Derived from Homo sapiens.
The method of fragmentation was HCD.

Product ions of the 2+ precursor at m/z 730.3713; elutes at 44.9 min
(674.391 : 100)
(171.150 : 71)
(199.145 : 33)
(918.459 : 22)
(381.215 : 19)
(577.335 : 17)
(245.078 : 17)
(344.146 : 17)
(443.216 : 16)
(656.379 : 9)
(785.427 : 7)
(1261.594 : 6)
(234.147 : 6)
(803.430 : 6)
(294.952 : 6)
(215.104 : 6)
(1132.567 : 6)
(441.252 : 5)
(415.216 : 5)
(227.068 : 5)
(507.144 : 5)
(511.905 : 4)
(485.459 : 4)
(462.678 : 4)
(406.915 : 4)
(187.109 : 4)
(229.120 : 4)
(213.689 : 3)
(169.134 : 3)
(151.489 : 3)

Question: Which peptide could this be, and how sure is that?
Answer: VVEDVDEPPVFSK
Confidence: 0.99

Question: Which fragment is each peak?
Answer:
ion	m/z
a(2)	171.150
int(DV-CO)	187.109
b(2)	199.145
int(DV)	215.104
int(ED-H2O)	227.068
int(VE)	229.120
y(2)	234.147
int(ED)	245.078
int(VED)	344.146
y(3)	381.215
int(PPVF)	441.252
b(4)	443.216
y(5)	577.335
y(6)-H2O	656.379
y(6)	674.391
y(7)-H2O	785.427
y(7)	803.430
y(8)	918.459
y(10)	1132.567
y(11)	1261.594